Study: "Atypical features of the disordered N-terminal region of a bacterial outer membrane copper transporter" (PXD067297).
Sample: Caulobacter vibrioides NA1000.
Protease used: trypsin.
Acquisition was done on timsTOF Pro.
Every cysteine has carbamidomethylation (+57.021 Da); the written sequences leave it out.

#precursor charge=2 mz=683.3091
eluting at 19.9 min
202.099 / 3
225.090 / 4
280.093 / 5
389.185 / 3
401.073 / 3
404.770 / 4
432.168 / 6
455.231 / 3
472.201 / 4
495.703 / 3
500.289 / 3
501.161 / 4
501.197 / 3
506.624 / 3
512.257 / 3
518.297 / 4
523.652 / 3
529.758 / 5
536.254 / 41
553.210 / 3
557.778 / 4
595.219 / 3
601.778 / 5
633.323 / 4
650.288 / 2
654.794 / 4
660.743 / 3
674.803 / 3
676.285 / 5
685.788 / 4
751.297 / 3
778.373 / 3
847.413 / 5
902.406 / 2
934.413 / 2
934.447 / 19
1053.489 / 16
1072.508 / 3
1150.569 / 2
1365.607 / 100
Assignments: 518.30 (y4), 633.32 (y5 +D), 847.41 (y7 +DV), 934.45 (y8 +S), 536.25 (y9++ +H), 601.78 (y10++ +M), 432.17 (b3 +YMH), 500.29 (y4-H2O), 1053.49 (y9-H2O), 501.20 (b4-H2O), 674.80 (precursor-NH3++), 1365.61 (precursor)
Potential peptides:
1. YMHSDVDTIER (confident, 99%)
PTMs: none
Monoisotopic mass: 1364.6031 Da
Precursor error: +0.4 ppm
Share of listed intensity explained: 70%
Bond coverage: 6 of 10
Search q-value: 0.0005
Source protein: UvrABC system protein B (uvrB, A0A0H3CCA9)
Location: 521-531
Measured neutral mass: 1364.604 Da